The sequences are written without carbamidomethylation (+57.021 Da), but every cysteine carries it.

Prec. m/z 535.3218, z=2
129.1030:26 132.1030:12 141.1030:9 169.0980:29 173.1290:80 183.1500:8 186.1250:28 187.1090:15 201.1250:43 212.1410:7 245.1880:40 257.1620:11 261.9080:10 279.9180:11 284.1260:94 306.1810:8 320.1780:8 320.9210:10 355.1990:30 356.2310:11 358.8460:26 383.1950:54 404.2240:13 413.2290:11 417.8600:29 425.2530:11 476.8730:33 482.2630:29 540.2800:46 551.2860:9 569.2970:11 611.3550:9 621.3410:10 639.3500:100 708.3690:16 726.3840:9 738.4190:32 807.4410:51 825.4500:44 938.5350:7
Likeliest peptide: AGKPADVVSLL (confidence 99%)
Formula: C48H84N12O15; Monoisotopic mass: 1068.6179 Da; Intensity explained: 57%; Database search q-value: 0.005; Precursor neutral mass: 1068.629 Da; Termini: one end was not made by the enzyme; Order taken from the database: A1-K3, P4-A5
Matched peaks:
129.1030 26 ?
132.1030 12 y1
141.1030 9 ?
169.0980 29 ?
173.1290 80 ?
183.1500 8 ?
186.1250 28 ?
187.1090 15 ?
201.1250 43 ?
212.1410 7 ?
245.1880 40 y2
257.1620 11 b3
261.9080 10 ?
279.9180 11 ?
284.1260 94 internal PAD
306.1810 8 ?
320.1780 8 b7++
320.9210 10 ?
355.1990 30 ?
356.2310 11 ?
358.8460 26 ?
383.1950 54 internal PADV
404.2240 13 b9-H2O++
413.2290 11 b9++
417.8600 29 ?
425.2530 11 b5
476.8730 33 ?
482.2630 29 internal PADVV
540.2800 46 b6
551.2860 9 ?
569.2970 11 internal PADVVS
611.3550 9 a7
621.3410 10 b7-H2O
639.3500 100 b7
708.3690 16 ?
726.3840 9 ?
738.4190 32 b8
807.4410 51 b9-H2O
825.4500 44 b9
938.5350 7 b10

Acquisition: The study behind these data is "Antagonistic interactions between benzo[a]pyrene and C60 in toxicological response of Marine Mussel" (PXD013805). Sample organism: Mytilus galloprovincialis. Conditions of this sample: material: digestive gland. Proteolytic enzyme: trypsin. What were the spectra measured on? LTQ Orbitrap Velos.